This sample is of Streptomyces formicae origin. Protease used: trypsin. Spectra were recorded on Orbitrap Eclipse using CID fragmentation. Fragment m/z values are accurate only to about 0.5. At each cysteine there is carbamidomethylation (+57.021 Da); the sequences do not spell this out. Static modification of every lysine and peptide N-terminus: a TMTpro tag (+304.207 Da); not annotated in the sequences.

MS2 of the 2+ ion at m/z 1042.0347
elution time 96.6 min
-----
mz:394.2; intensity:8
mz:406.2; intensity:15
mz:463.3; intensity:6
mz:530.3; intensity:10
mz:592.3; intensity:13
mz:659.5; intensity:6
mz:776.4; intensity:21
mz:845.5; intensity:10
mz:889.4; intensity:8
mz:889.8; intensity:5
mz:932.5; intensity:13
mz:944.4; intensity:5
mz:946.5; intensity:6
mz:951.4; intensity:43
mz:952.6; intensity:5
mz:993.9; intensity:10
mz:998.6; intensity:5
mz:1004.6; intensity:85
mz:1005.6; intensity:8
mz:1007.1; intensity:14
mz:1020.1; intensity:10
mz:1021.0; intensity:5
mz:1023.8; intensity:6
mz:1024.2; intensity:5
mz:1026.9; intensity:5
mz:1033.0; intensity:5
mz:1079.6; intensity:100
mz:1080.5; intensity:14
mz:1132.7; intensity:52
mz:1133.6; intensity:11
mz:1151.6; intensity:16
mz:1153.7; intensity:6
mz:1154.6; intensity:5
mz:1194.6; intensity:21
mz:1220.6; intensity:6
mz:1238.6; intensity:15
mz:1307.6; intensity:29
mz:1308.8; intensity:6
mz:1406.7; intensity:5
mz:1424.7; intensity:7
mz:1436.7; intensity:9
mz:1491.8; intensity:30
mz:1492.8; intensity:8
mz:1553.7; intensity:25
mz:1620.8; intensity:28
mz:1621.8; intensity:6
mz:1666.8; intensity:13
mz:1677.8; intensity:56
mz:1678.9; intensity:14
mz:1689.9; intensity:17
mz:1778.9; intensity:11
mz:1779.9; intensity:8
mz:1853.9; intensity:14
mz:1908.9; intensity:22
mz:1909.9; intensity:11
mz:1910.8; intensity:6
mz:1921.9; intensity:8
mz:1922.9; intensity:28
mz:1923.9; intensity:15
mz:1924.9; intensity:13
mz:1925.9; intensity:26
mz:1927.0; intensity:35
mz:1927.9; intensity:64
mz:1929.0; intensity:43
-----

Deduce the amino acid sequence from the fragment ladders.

Precursor m/z 1042.0347 at 2+ works out to 2082.055 Da neutral mass.

Series: y; read from: C-terminus; start: water plus a proton (19.018):
y 530.3: +511.3 = a stretch of undetermined residues
y 659.5: +129.2 = E
y 845.5: +186.0 = W
y 932.5: +87.0 = S
y 1079.6: +147.1 = F
y 1194.6: +115.0 = D
y 1307.6: +113.0 = L/I
y 1436.7: +129.1 = E
y 1620.8: +184.1 = perhaps A + L/I, or P + S (order unknown)
y 1677.8: +57.0 = G
From the end of the y ladder to the whole peptide (MH+): 405.3 = T with the terminal +304.21

Reading the b ions from the N-terminus, with a proton (1.007) as the start:
b1 406.2: +405.2 = T with the terminal +304.21
b2 463.3: +57.1 = G
b 776.4: +313.1 = a stretch of undetermined residues
b 889.4: +113.0 = L/I
b 1004.6: +115.2 = D
b 1151.6: +147.0 = F
b 1238.6: +87.0 = S
b 1424.7: +186.1 = W
b 1553.7: +129.0 = E
b 1666.8: +113.1 = L/I
b 1779.9: +113.1 = L/I
b 1908.9: +129.0 = E
From the final b ion to the full peptide (MH+, water subtracted): 156.2 = R

What the steps support is TG<gap 184.1>ELDFSWELLER; they leave the rest open. L is written for L/I.

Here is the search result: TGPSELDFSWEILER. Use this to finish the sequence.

184.1 = PS (calculated 184.085)
Total: 2082.059 Da calculated, 2082.055 Da from the precursor.

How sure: near certain
Peak assignments: [(530.3, "y4"), (659.5, "y5"), (845.5, "y6"), (932.5, "y7"), (1079.6, "y8"), (1194.6, "y9"), (1307.6, "y10"), (1436.7, "y11"), (1620.8, "y13"), (1677.8, "y14"), (406.2, "b1"), (463.3, "b2"), (776.4, "b5"), (889.4, "b6"), (1004.6, "b7"), (1151.6, "b8"), (1238.6, "b9"), (1424.7, "b10"), (1553.7, "b11"), (1666.8, "b12"), (1779.9, "b13"), (1908.9, "b14"), (1220.6, "b9-H2O"), (1406.7, "b10-H2O"), (1033.0, "precursor-H2O++"), (1005.6, "b7 isotope"), (1080.5, "y8 isotope"), (1308.8, "y10 isotope"), (1621.8, "y13 isotope"), (1678.9, "y14 isotope"), (1909.9, "b14 isotope")]